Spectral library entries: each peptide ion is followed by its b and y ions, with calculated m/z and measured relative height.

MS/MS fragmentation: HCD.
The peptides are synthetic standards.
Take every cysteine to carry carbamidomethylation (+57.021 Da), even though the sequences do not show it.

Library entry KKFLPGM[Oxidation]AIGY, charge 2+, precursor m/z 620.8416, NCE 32
mz=182.081 int=680 <y1>, mz=239.103 int=820 <y2>, mz=257.197 int=310 <b2>, mz=352.187 int=120 <y3>, mz=404.266 int=140 <b3>,
mz=409.733 int=380 <b7++>, mz=445.252 int=810 <b8++>, mz=501.794 int=220 <b9++>, mz=517.350 int=1000 <b4>, mz=530.305 int=110 <b10++>,
mz=614.402 int=70 <b5>, mz=671.424 int=110 <b6>, mz=724.333 int=630 <y7>, mz=818.459 int=160 <b7>, mz=837.417 int=80 <y8>,
mz=889.496 int=850 <b8>, mz=1002.581 int=300 <b9>, mz=1059.602 int=60 <b10>, mz=1112.581 int=30 <y10>

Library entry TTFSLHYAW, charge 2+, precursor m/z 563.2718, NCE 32
mz=203.103 int=920 <b2>, mz=205.097 int=1000 <y1>, mz=276.134 int=200 <y2>, mz=350.171 int=40 <b3>, mz=439.198 int=70 <y3>,
mz=462.224 int=60 <y7++>, mz=550.287 int=40 <b5>, mz=576.257 int=480 <y4>, mz=687.346 int=170 <b6>, mz=689.341 int=160 <y5>,
mz=776.373 int=490 <y6>, mz=850.409 int=180 <b7>, mz=921.446 int=180 <b8>, mz=923.441 int=780 <y7>, mz=1024.489 int=100 <y8>

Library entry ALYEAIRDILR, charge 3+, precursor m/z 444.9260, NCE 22
mz=185.128 int=80 <b2>, mz=428.772 int=40 <y7++>, mz=493.293 int=100 <y8++>, mz=574.825 int=1000 <y9++>, mz=631.367 int=70 <y10++>

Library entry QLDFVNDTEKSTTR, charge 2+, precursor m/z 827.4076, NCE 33
mz=175.119 int=200 <y1>, mz=242.150 int=120 <b2>, mz=357.177 int=180 <b3>, mz=464.246 int=200 <y4>, mz=504.245 int=70 <b4>,
mz=526.254 int=70 <y9++>, mz=575.789 int=60 <y10++>, mz=592.341 int=170 <y5>, mz=649.323 int=200 <y11++>, mz=706.836 int=70 <y12++>,
mz=721.384 int=50 <y6>, mz=822.432 int=340 <y7>, mz=937.458 int=250 <y8>, mz=1051.501 int=1000 <y9>, mz=1150.570 int=390 <y10>,
mz=1297.638 int=160 <y11>, mz=1412.665 int=340 <y12>

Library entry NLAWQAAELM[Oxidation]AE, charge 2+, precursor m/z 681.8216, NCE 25
mz=148.060 int=1000 <y1>, mz=219.098 int=860 <y2>, mz=228.134 int=630 <b2>, mz=299.171 int=590 <b3>, mz=366.133 int=510 <y3>,
mz=479.217 int=250 <y4>, mz=485.251 int=210 <b4>, mz=613.309 int=180 <b5>, mz=684.346 int=270 <b6>, mz=750.334 int=190 <y7>,
mz=755.383 int=230 <b7>, mz=884.426 int=420 <b8>, mz=997.510 int=260 <b9>, mz=1064.472 int=140 <y9>, mz=1144.546 int=180 <b10>

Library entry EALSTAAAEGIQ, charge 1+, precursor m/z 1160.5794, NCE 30
mz=147.076 int=824 <y1>, mz=201.087 int=567 <b2>, mz=260.160 int=257 <y2>, mz=314.171 int=338 <b3>, mz=317.182 int=216 <y3>,
mz=446.225 int=338 <y4>, mz=502.251 int=135 <b5>, mz=517.262 int=243 <y5>, mz=573.288 int=743 <b6>, mz=644.325 int=1000 <b7>,
mz=659.336 int=122 <y7>, mz=715.362 int=500 <b8>, mz=844.405 int=243 <b9>, mz=901.426 int=500 <b10>

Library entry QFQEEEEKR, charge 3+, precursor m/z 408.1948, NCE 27
mz=152.111 int=118 <y2++>, mz=175.119 int=588 <y1>, mz=216.632 int=353 <y3++>, mz=276.134 int=353 <b2>, mz=281.153 int=235 <y4++>,
mz=303.214 int=1000 <y2>, mz=345.674 int=471 <y5++>, mz=410.196 int=882 <y6++>, mz=432.257 int=882 <y3>, mz=474.225 int=529 <y7++>,
mz=547.759 int=353 <y8++>, mz=561.299 int=1000 <y4>, mz=690.342 int=471 <y5>, mz=819.384 int=353 <y6>

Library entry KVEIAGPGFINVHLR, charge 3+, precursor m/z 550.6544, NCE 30
mz=175.119 int=130 <y1>, mz=213.135 int=70 <y3++>, mz=228.171 int=90 <b2>, mz=262.669 int=50 <y4++>, mz=288.203 int=130 <y2>,
mz=319.690 int=150 <y5++>, mz=348.208 int=20 <b7++>, mz=357.213 int=70 <b3>, mz=376.232 int=190 <y6++>, mz=376.719 int=100 <b8++>,
mz=425.262 int=410 <y3>, mz=449.767 int=80 <y7++>, mz=450.253 int=70 <b9++>, mz=470.297 int=70 <b4>, mz=478.277 int=10 <y8++>,
mz=506.795 int=20 <b10++>, mz=524.330 int=260 <y4>, mz=526.804 int=360 <y9++>, mz=541.334 int=80 <b5>, mz=555.314 int=360 <y10++>,
mz=563.816 int=10 <b11++>, mz=590.833 int=280 <y11++>, mz=598.356 int=250 <b6>, mz=613.351 int=20 <b12++>, mz=638.373 int=1000 <y5>,
mz=647.375 int=90 <y12++>, mz=681.880 int=30 <b13++>, mz=711.896 int=150 <y13++>, mz=751.457 int=380 <y6>, mz=752.430 int=490 <b8>,
mz=761.430 int=90 <y14++>, mz=898.526 int=80 <y7>, mz=899.499 int=460 <b9>, mz=955.547 int=120 <y8>, mz=1012.583 int=50 <b10>,
mz=1052.600 int=90 <y9>, mz=1109.621 int=70 <y10>, mz=1126.625 int=30 <b11>, mz=1180.659 int=40 <y11>, mz=1225.694 int=10 <b12>

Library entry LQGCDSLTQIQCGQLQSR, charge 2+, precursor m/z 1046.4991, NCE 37
mz=175.119 int=240 <y1>, mz=242.150 int=400 <b2>, mz=262.151 int=260 <y2>, mz=299.171 int=140 <b3>, mz=390.210 int=260 <y3>,
mz=459.202 int=90 <b4>, mz=503.294 int=250 <y4>, mz=574.229 int=60 <b5>, mz=631.352 int=60 <y5>, mz=661.261 int=30 <b6>,
mz=688.374 int=390 <y6>, mz=774.345 int=30 <b7>, mz=848.404 int=580 <y7>, mz=875.393 int=10 <b8>, mz=976.463 int=1000 <y8>,
mz=1003.451 int=30 <b9>, mz=1089.547 int=720 <y9>, mz=1217.606 int=560 <y10>, mz=1318.653 int=810 <y11>, mz=1431.737 int=180 <y12>,
mz=1518.769 int=210 <y13>, mz=1633.796 int=110 <y14>, mz=1793.827 int=20 <y15>, mz=1850.848 int=130 <y16>

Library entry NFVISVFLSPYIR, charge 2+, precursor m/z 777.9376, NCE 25
mz=175.119 int=70 <y1>, mz=262.119 int=460 <b2>, mz=361.187 int=1000 <b3>, mz=474.271 int=230 <b4>, mz=548.319 int=370 <y4>,
mz=561.303 int=80 <b5>, mz=635.351 int=710 <y5>, mz=647.382 int=20 <y11++>, mz=660.372 int=60 <b6>, mz=748.435 int=380 <y6>,
mz=807.440 int=100 <b7>, mz=895.504 int=930 <y7>, mz=920.524 int=50 <b8>, mz=994.572 int=280 <y8>, mz=1007.556 int=30 <b9>,
mz=1081.604 int=900 <y9>, mz=1194.688 int=770 <y10>, mz=1293.757 int=220 <y11>

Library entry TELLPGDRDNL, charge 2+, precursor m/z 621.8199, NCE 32
mz=231.098 int=570 <b2>, mz=344.182 int=400 <b3>, mz=393.691 int=100 <y7++>, mz=450.233 int=10 <y8++>, mz=457.266 int=20 <b4>,
mz=517.273 int=30 <y4>, mz=689.321 int=40 <y6>, mz=786.374 int=1000 <y7>, mz=899.458 int=110 <y8>, mz=1012.542 int=100 <y9>

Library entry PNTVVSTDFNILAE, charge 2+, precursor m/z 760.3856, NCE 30
mz=148.060 int=1000 <y1>, mz=212.103 int=200 <b2>, mz=219.098 int=920 <y2>, mz=313.151 int=250 <b3>, mz=332.182 int=220 <y3>,
mz=412.219 int=450 <b4>, mz=511.287 int=830 <b5>, mz=598.320 int=140 <b6>, mz=814.394 int=330 <b8>, mz=961.463 int=130 <b9>,
mz=1075.505 int=960 <b10>, mz=1188.589 int=530 <b11>